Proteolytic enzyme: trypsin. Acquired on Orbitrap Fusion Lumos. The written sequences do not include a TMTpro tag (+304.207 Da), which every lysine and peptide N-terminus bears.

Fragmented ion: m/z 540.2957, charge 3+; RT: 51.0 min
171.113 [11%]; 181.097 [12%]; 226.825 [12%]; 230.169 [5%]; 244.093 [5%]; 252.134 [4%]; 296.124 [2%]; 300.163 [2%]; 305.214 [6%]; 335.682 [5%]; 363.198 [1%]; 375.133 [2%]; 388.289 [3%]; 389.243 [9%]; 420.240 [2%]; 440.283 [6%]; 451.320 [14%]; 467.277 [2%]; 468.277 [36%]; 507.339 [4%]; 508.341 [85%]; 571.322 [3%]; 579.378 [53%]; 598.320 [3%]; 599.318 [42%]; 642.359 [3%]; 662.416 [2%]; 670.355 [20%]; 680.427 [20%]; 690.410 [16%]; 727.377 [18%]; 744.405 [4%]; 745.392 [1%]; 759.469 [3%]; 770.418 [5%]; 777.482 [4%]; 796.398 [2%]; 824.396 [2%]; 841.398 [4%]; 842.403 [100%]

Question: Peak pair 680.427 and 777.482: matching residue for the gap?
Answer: A difference of 97.055 is observed; it matches proline (P), residue mass 97.053.

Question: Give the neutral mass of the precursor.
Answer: Take the m/z, subtract 1.00728, multiply what remains by 3, and you get 1617.865 Da.

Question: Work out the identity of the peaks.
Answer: 451.320 (y1 +K) | 508.341 (y2 +G) | 579.378 (y3 +A) | 680.427 (y4 +T) | 777.482 (y5 +P) | 389.243 (y5 2+) | 468.277 (b1 +Y) | 599.318 (b2 +M) | 670.355 (b3 +A) | 727.377 (b4 +G) | 842.403 (b5 +D) | 662.416 (y4-H2O) | 759.469 (y5-H2O) | 824.396 (b5-H2O) | 440.283 (a1) | 571.322 (a2) | 642.359 (a3) | 244.093 (int. AGD) | 375.133 (int. MAGD) | 305.214 (whole tag)

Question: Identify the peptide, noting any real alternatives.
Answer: YMAGDPTAGK (0.99)

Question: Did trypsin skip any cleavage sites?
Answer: No site was missed.

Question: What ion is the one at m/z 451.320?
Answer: The identity of the m/z 451.320 peak is y1: the last residue (K), charge 1+.